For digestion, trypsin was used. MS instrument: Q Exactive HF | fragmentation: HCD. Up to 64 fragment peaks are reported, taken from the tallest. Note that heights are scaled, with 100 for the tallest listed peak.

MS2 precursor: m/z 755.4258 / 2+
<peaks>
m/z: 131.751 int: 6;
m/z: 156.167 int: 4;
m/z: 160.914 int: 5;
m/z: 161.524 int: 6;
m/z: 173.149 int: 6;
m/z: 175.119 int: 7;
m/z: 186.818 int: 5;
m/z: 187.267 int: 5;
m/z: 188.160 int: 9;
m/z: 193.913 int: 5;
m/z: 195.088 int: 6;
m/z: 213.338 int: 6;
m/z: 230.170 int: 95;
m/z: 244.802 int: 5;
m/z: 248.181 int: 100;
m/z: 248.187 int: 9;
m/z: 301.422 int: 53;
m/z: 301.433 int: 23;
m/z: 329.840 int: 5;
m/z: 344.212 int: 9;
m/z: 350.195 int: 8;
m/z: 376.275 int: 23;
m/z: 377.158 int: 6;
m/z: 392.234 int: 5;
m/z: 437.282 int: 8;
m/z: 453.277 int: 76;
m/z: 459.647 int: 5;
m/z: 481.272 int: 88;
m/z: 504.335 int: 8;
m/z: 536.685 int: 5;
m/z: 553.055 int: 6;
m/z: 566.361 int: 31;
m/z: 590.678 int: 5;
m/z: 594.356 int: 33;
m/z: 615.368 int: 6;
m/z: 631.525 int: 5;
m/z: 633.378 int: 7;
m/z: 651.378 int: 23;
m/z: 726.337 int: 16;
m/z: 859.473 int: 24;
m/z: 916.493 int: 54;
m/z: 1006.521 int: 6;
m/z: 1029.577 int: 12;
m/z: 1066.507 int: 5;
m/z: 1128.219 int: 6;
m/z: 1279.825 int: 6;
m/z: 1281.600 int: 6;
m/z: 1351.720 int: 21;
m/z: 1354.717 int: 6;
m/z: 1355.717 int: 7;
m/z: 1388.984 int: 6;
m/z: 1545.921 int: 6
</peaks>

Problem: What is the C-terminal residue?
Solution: The residue is lysine (K).

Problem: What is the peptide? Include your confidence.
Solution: [TMT6plex]-GGHIGPEEQK[TMT6plex]
Probability correct: 99%

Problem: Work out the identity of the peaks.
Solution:
m/z 376.275: y1
m/z 504.335: y2
m/z 633.378: y3
m/z 859.473: y5
m/z 916.493: y6
m/z 1029.577: y7
m/z 344.212: b2
m/z 481.272: b3
m/z 594.356: b4
m/z 651.378: b5
m/z 1006.521: b8
m/z 615.368: y3-18
m/z 453.277: a3
m/z 566.361: a4
m/z 195.088: internal GH
m/z 230.170: tag ion

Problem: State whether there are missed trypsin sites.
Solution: No, none.